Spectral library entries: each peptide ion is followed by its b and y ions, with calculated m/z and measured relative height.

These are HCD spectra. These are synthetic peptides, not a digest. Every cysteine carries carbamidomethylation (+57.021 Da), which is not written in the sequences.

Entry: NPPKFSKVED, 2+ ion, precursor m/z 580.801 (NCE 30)
* 134.045|50 (y1)
* 212.103|200 (b2)
* 263.087|120 (y2)
* 309.156|40 (b3)
* 362.156|40 (y3)
* 426.727|40 (y7(2+))
* 449.761|60 (b8(2+))
* 475.253|390 (y8(2+))
* 490.251|40 (y4)
* 514.282|120 (b9(2+))
* 523.779|1000 (y9(2+))
* 577.283|70 (y5)
* 584.319|20 (b5)
* 671.351|20 (b6)
* 724.351|150 (y6)
* 799.446|70 (b7)
* 852.446|70 (y7)
* 898.515|70 (b8)
* 949.499|510 (y8)

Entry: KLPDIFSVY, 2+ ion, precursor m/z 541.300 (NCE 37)
* 182.081|1000 (y1)
* 242.186|70 (b2)
* 281.150|210 (y2)
* 368.182|20 (y3)
* 401.229|20 (b7(2+))
* 454.266|140 (b4)
* 515.250|20 (y4)
* 567.350|280 (b5)
* 714.419|90 (b6)
* 801.451|160 (b7)
* 900.519|70 (b8)

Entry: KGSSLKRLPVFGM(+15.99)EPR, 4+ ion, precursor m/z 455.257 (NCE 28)
* 136.589|30 (y2(2+))
* 175.119|100 (y1)
* 186.124|20 (b2)
* 237.140|10 (b5(2+))
* 272.172|1000 (y2)
* 274.628|160 (y4(2+))
* 290.855|10 (b8(3+))
* 303.139|230 (y5(2+))
* 323.206|70 (b9(3+))
* 356.229|310 (b10(3+))
* 360.188|40 (b4)
* 376.673|520 (y6(2+))
* 379.238|20 (b7(2+))
* 401.214|430 (y3)
* 405.252|180 (b11(3+))
* 424.259|100 (b12(3+))
* 435.780|60 (b8(2+))
* 473.272|90 (b5)
* 484.306|60 (b9(2+))
* 516.285|50 (b14(3+))
* 533.840|940 (b10(2+))
* 544.968|10 (y14(3+))
* 548.250|320 (y4)
* 563.975|140 (y15(3+))
* 605.271|870 (y5)
* 607.374|220 (b11(2+))
* 609.327|10 (y10(2+))
* 635.885|280 (b12(2+))
* 673.374|20 (y11(2+))
* 709.403|70 (b13(2+))
* 752.340|290 (y6)

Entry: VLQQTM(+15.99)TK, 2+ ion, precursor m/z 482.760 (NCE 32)
* 147.113|964 (y1)
* 213.160|500 (b2)
* 248.160|250 (y2)
* 376.684|71 (y6(2+))
* 395.196|286 (y3)
* 433.226|107 (y7(2+))
* 496.244|607 (y4)
* 624.302|679 (y5)
* 752.361|1000 (y6)
* 818.408|107 (b7)
* 865.445|464 (y7)

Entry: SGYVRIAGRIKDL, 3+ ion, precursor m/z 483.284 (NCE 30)
* 132.102|129 (y1)
* 145.061|194 (b2)
* 247.129|97 (y2)
* 282.150|65 (b5(2+))
* 308.124|65 (b3)
* 480.772|65 (b9(2+))
* 521.330|97 (y9(2+))
* 563.294|65 (b5)
* 570.864|452 (y10(2+))
* 601.362|452 (b11(2+))
* 652.396|807 (y11(2+))
* 658.875|548 (b12(2+))
* 680.907|1000 (y12(2+))
* 701.430|97 (y6)